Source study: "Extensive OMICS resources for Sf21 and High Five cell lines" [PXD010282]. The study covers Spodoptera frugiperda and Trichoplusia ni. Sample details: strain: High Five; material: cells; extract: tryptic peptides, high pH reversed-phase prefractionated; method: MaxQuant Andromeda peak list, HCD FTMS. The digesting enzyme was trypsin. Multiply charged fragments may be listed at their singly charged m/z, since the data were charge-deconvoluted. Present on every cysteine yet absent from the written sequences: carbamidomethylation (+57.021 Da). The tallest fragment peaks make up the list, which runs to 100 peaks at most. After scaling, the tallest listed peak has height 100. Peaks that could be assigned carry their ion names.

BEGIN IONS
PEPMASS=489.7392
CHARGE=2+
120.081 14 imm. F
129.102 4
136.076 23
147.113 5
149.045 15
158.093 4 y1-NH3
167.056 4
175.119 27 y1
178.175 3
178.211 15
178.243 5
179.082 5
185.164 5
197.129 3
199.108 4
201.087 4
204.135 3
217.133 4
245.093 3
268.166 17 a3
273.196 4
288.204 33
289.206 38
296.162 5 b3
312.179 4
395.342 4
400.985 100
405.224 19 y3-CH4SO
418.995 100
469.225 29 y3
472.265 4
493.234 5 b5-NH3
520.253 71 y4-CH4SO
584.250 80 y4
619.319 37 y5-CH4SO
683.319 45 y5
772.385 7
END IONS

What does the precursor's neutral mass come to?
977.464 Da, which is the difference m/z − 1.00728 multiplied by 2.

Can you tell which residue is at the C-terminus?
It is arginine (R).

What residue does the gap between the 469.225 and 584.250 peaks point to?
Observed 115.025, residue mass 115.027, matched to aspartate (D).

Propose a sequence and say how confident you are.
(pyro)-QAIVDFM(ox)R (confidence 0.98)

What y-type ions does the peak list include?
y1, y3, y4 and y5.

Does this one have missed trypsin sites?
No, none.

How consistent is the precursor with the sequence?
theoretical_mz=489.7393; error=-0.2 ppm.

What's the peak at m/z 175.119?
m/z 175.119 corresponds to y1, i.e. the last residue (R), charge 1+.